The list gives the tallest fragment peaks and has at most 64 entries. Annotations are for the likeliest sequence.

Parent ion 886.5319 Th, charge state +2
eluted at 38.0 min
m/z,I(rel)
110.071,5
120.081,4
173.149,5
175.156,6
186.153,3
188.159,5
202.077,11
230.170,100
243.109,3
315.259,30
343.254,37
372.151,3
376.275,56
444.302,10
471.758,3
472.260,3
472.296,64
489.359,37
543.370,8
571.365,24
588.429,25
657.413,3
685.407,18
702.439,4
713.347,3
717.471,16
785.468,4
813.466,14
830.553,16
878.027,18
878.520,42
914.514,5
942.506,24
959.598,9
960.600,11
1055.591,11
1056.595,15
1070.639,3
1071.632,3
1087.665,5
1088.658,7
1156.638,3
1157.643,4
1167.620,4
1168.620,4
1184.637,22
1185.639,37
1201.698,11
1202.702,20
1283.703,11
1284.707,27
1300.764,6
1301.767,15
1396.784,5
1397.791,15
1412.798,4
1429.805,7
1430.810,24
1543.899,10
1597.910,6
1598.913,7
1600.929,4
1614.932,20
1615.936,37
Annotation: 376.275 is y1 +K[+229.1629], 489.359 is y2 +L, 588.429 is y3 +V, 717.471 is y4 +E, 830.553 is y5 +L, 959.598 is y6 +E, 1087.665 is y7 +Q, 1201.698 is y8 +N, 1300.764 is y9 +V, 1429.805 is y10 +E, 343.254 is b1 +[+229.1629]-I, 472.296 is b2 +E, 571.365 is b3 +V, 685.407 is b4 +N, 813.466 is b5 +Q, 942.506 is b6 +E, 1055.591 is b7 +L, 1184.637 is b8 +E, 1283.703 is b9 +V, 1396.784 is b10 +L, 315.259 is a1, 444.302 is a2, 543.370 is a3, 657.413 is a4, 785.468 is a5, 914.514 is a6, 1156.638 is a8, 243.109 is NQ internal, 372.151 is NQE internal, 230.170 is whole tag, 1157.643 is a8 isotope
Candidates, best first:
* [+229.1629]-IEVNQELEVLK[+229.1629] (prob. 99%)
Elemental formula: C74[13C]8H140N16[15N]2O24; Calculated monoisotopic mass: 1771.0497 Da; Error: -0.3 ppm; Intensity explained: 61%; Bonds covered: 10 of 10; Order not shown by the fragments: none

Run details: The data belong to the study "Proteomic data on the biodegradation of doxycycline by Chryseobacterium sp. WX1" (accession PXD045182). Species of origin: Chryseobacterium sp. P567. Experimental condition: strain: WX1; material: cells; time: 24 h; medium: doxycycline degradation medium. Protease used: trypsin. MS instrument: Orbitrap Exploris 480 | fragmentation: HCD.